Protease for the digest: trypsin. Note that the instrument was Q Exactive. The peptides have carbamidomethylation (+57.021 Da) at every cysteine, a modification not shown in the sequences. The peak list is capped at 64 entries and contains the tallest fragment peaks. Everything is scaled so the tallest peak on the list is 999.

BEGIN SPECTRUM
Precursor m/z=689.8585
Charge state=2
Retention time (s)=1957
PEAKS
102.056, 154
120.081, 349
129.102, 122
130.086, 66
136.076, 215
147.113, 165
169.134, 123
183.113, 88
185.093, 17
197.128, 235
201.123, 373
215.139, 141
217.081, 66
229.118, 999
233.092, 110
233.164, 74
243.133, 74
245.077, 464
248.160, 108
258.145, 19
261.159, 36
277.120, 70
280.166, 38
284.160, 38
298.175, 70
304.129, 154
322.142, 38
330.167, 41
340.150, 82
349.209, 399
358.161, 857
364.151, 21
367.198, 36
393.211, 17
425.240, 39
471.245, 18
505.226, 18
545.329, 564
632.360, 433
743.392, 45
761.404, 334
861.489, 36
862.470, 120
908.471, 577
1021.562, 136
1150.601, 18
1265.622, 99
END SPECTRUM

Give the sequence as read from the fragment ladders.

The 2+ precursor at m/z 689.8585 corresponds to a neutral mass of 1377.702 Da.

From the C-terminus, the y series, with water plus one proton (19.018) as its origin:
y1 147.113: +128.095 = K
y2 248.160: +101.047 = T
y3 349.209: +101.049 = T
y5 545.329: +196.120 = possibly P + V
y6 632.360: +87.031 = S
y7 761.404: +129.044 = E
y8 908.471: +147.067 = F
y9 1021.562: +113.091 = L/I
y10 1150.601: +129.039 = E
y11 1265.622: +115.021 = D
From the last y ion to the whole peptide (MH+): 113.09 = L/I

b ions, from the N-terminus, starting at a proton (1.007):
b2 229.118: +228.111 = possibly D + L/I, or E + V, or M + P
b3 358.161: +129.043 = E
b4 471.245: +113.084 = L/I

Partial sequence: LDELFES[196.120]TTK. Each L may be isoleucine.

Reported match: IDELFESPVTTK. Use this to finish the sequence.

- PV: calculated 196.121, observed 196.120
The peptide's calculated mass is 1377.703 Da.

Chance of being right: 99%
Ion assignments: 147.113 y1, 248.160 y2, 349.209 y3, 545.329 y5, 632.360 y6, 761.404 y7, 908.471 y8, 1021.562 y9, 1150.601 y10, 1265.622 y11, 229.118 b2, 358.161 b3, 471.245 b4, 129.102 y1-H2O, 130.086 y1-NH3, 743.392 y7-H2O, 340.150 b3-H2O, 201.123 a2, 330.167 a3, 169.134 internal PV-CO, 185.093 internal SP, 197.128 internal PV, 215.139 internal EL-CO, 217.081 internal ES, 233.164 internal LF-CO, 243.133 internal EL, 245.077 internal DE, 261.159 internal LF, 277.120 internal FE, 280.166 internal PVT-H2O, 284.160 internal SPV, 298.175 internal PVT, 364.151 internal FES, 505.226 internal DELF, 102.056 Imm-E, 120.081 Imm-F